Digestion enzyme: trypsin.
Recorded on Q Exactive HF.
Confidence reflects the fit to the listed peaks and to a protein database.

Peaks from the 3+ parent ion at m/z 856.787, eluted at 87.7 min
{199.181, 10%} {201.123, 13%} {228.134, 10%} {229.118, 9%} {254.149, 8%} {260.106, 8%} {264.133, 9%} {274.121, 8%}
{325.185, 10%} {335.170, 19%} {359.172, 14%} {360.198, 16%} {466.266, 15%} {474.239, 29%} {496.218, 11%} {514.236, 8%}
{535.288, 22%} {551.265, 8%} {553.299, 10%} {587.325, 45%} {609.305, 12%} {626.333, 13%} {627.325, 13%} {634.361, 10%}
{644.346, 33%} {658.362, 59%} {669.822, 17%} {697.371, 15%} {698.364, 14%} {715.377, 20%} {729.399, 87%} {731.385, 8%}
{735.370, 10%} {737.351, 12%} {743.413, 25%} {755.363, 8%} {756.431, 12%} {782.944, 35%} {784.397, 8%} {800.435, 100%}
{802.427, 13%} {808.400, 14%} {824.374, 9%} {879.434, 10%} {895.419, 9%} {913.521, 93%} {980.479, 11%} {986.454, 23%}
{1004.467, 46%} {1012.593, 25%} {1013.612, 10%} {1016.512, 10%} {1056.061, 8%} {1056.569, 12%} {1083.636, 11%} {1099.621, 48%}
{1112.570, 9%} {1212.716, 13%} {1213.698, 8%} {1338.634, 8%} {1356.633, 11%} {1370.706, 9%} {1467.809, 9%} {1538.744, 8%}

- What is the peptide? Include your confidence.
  {"QMVATLASSDPPSAISVIAAAINGQR": 0.99}

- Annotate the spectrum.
  * 360.20 = y3
* 474.24 = y4
* 587.33 = y5
* 658.36 = y6
* 729.40 = y7
* 800.44 = y8
* 913.52 = y9
* 1012.59 = y10
* 1099.62 = y11
* 1212.72 = y12
* 1467.81 = y15
* 782.94 = y16²⁺
* 260.11 = b2
* 359.17 = b3
* 644.35 = b6
* 715.38 = b7
* 1004.47 = b10
* 1356.63 = b14
* 514.24 = b5-NH3
* 626.33 = b6-H2O
* 627.33 = b6-NH3
* 697.37 = b7-H2O
* 698.36 = b7-NH3
* 784.40 = b8-H2O
* 986.45 = b10-H2O
* 1338.63 = b14-H2O
* 1538.74 = b16-H2O
* 201.12 = internal IS
* 228.13 = internal IN
* 466.27 = internal PPSAI
* 553.30 = internal PPSAIS

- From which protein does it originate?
  MYND-type domain-containing protein (100122719, A0A7M7G8F1), residues 305 to 330.

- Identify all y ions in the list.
  y3, y4, y5, y6, y7, y8, y9, y10, y11, y12, y15 and y16.

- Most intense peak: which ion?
  It is y8 at m/z 800.435: the last 8 residues (AAAINGQR), charge 1+.

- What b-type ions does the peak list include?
  b2, b3, b6, b7, b10 and b14.